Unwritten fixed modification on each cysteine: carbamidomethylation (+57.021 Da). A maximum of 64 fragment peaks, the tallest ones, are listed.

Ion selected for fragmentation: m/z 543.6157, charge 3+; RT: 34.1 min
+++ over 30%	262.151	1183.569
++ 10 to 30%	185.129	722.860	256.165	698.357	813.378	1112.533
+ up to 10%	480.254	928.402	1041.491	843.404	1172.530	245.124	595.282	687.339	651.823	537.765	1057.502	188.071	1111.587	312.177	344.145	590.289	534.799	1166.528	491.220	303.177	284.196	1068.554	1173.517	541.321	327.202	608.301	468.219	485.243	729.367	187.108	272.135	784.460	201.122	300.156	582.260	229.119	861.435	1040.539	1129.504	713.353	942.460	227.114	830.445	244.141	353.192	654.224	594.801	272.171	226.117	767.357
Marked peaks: 262.151 (y2) | 491.220 (y4) | 590.289 (y5) | 480.254 (y8^2) | 537.765 (y9^2) | 595.282 (y10^2) | 651.823 (y11^2) | 687.339 (y12^2) | 722.860 (y13^2) | 185.129 (b2) | 256.165 (b3) | 327.202 (b4) | 244.141 (y2-H2O) | 245.124 (y2-NH3) | 729.367 (y6-NH3) | 843.404 (y7-NH3) | 1057.502 (y9-NH3) | 1172.530 (y10-NH3) | 201.122 (internal ID-CO) | 229.119 (internal ID) | 300.156 (internal AID) | 344.145 (internal IDD) | 485.243 (internal DVNR)
Peptide: AIAAIDDVNRVNDSR (confidence 0.99)
Calculated mass: 1627.8278 Da
Error: -1.5 ppm
Precursor neutral mass: 1627.825 Da
Residues the ladder does not order: A1-I2, V8-R10, N12-D13, S14-R15

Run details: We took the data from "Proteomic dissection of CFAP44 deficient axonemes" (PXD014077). Material from Leishmania mexicana MHOM/GT/2001/U1103 was analysed. Sample details: strain: MHOM/GT/2001/U1103 Cas9 T7; material: flagellar skeletons (axonemes) of promastigotes; genotype: parental (Cas9 T7); extract: detergent- and salt-insoluble flagellar skeleton fraction. Enzyme: trypsin. Mass spectrometer: Q Exactive. Fragmentation method: HCD.